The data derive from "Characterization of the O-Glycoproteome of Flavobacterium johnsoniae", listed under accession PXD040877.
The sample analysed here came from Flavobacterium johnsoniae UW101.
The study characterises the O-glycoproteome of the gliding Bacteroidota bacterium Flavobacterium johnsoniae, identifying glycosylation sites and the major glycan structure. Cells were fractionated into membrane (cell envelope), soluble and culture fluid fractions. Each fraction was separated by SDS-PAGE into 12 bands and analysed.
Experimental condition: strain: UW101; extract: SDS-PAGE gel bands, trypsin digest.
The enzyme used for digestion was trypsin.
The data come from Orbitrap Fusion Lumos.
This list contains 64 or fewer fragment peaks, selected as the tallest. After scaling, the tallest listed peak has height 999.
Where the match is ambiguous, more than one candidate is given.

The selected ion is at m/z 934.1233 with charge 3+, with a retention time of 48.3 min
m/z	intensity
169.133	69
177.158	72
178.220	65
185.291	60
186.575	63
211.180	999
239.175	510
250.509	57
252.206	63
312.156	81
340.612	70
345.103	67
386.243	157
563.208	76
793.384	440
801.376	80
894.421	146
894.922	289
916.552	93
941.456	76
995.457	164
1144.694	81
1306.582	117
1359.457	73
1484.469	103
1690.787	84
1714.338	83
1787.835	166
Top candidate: (+26.02)-LVFANDDLVPVDAVNDHFPYNQGSK (tentative)
Precursor neutral mass: 2799.348 Da
What each peak is:
mz,ion
211.18,a2
239.18,b2
312.16,internal PVD
345.10,internal NDD
386.24,b3
793.38,y7
801.38,b7
894.42,y16²⁺
894.92,y16²⁺ 13C
1306.58,y11
1690.79,y15
1787.84,y16